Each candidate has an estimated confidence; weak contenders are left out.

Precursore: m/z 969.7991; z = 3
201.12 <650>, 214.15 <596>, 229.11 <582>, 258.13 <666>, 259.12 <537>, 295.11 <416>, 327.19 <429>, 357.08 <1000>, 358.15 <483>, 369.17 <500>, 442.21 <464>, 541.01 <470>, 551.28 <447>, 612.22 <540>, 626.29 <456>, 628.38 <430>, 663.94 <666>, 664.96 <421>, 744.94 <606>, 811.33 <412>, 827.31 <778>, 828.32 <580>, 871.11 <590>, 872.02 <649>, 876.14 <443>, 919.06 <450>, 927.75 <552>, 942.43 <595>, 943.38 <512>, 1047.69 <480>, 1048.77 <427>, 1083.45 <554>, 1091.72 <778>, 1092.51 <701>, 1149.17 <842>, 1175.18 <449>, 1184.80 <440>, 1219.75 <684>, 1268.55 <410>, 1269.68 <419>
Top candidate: WNTHGHVSDASISLGESVSDMAPTRPR (60%)
Fragment matches:
201.12 <650> "unknown", 214.15 <596> "unknown", 229.11 <582> "unknown", 258.13 <666> "unknown", 259.12 <537> "unknown", 295.11 <416> "unknown", 327.19 <429> "unknown", 357.08 <1000> "unknown", 358.15 <483> "unknown", 369.17 <500> "unknown", 442.21 <464> "unknown", 541.01 <470> "unknown", 551.28 <447> "unknown", 612.22 <540> "unknown", 626.29 <456> "y5+", 628.38 <430> "unknown", 663.94 <666> "y19+++", 664.96 <421> "unknown", 744.94 <606> "unknown", 811.33 <412> "unknown", 827.31 <778> "unknown", 828.32 <580> "unknown", 871.11 <590> "unknown", 872.02 <649> "unknown", 876.14 <443> "unknown", 919.06 <450> "unknown", 927.75 <552> "unknown", 942.43 <595> "unknown", 943.38 <512> "unknown", 1047.69 <480> "unknown", 1048.77 <427> "unknown", 1083.45 <554> "unknown", 1091.72 <778> "unknown", 1092.51 <701> "unknown", 1149.17 <842> "unknown", 1175.18 <449> "unknown", 1184.80 <440> "unknown", 1219.75 <684> "unknown", 1268.55 <410> "unknown", 1269.68 <419> "unknown"

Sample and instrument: organism=Homo sapiens. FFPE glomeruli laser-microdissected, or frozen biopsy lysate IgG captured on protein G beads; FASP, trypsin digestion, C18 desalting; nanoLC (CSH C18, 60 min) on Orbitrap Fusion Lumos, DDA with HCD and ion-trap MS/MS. Peptides were produced with trypsin as the protease. The data come from Orbitrap Fusion Lumos. Fragments were measured at unit resolution, so match them within 0.5 m/z.